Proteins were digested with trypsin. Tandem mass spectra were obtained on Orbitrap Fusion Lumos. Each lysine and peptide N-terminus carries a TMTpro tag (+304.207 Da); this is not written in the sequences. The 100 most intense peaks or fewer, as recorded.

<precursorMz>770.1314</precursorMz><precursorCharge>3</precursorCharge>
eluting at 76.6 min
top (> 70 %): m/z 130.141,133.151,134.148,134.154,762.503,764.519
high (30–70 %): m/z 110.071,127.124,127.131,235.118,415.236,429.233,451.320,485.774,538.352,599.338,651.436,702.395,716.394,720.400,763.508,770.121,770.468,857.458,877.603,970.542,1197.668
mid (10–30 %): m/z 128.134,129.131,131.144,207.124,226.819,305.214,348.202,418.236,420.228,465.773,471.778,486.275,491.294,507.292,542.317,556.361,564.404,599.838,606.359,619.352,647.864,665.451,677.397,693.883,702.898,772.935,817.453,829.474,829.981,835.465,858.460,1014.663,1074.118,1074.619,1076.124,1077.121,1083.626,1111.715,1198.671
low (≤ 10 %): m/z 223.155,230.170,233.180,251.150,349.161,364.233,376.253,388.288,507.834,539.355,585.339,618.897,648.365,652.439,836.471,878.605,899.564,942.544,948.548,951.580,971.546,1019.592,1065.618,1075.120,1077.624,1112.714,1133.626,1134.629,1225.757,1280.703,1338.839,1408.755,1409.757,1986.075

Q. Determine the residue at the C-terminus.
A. Lysine [K].

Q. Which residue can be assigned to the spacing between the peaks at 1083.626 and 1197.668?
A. Gap of 114.042 observed, consistent with residue mass 114.043 for asparagine (N).

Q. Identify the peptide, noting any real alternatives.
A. WQTHLINPHIILSK - 99%

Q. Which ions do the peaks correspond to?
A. 133.15 is reporter ion, 764.52 is y(4), 134.15 is reporter ion, 134.15 is reporter ion, 130.14 is reporter ion, 127.12 is reporter ion, 429.23 is b(4)^2, 538.35 is y(2), 651.44 is y(3), 599.34 is b(7)^2, 716.39 is b(9)^2, 702.40 is b(3)-18, 485.77 is b(5)^2, 451.32 is y(1), 877.60 is y(5), 1197.67 is b(7), 110.07 is imm H, 857.46 is b(4), 235.12 is int PH, 970.54 is b(5), 720.40 is b(3), 127.13 is reporter ion, 1083.63 is b(6), 829.47 is b(11)^2, 1111.72 is y(7), 647.86 is b(8)^2, 772.94 is b(10)^2, 599.84 is b(7)^2+i, 542.32 is b(6)^2, 1014.66 is y(6), 619.35 is b(2), 207.12 is int PH-28, 1198.67 is b(7)+i, 420.23 is b(4)-18^2, 491.29 is b(1), 556.36 is y(7)^2, 128.13 is reporter ion, 348.20 is int PHI, 486.28 is b(5)^2+i, 858.46 is b(4)+i, 131.14 is reporter ion, 305.21 is cleaved tag, 829.98 is b(11)^2+i, 129.13 is reporter ion, 648.37 is b(8)^2+i, 507.83 is y(6)^2, 1065.62 is b(6)-18, 878.61 is y(5)+i, 251.15 is int HL, 652.44 is y(3)+i, 539.36 is y(2)+i, 971.55 is b(5)+i, 223.16 is int HL-28, 1112.71 is y(7)+i, 1225.76 is y(8), 942.54 is a(5), 349.16 is int NPH, 364.23 is int HLI, 1338.84 is y(9)
Apparently also in the isolation window: AMVAGTLANFQHPTLK, charge 3, m/z 769.78; its peaks: 507.29 is b(2), 564.40 is y(2), 606.36 is b(3), 665.45 is y(3), 677.40 is b(4), 762.50 is y(4), 835.47 is b(6), 899.56 is y(5), 948.55 is b(7), 1019.59 is b(8), 1133.63 is b(9), 1280.70 is b(10), 1408.76 is b(11)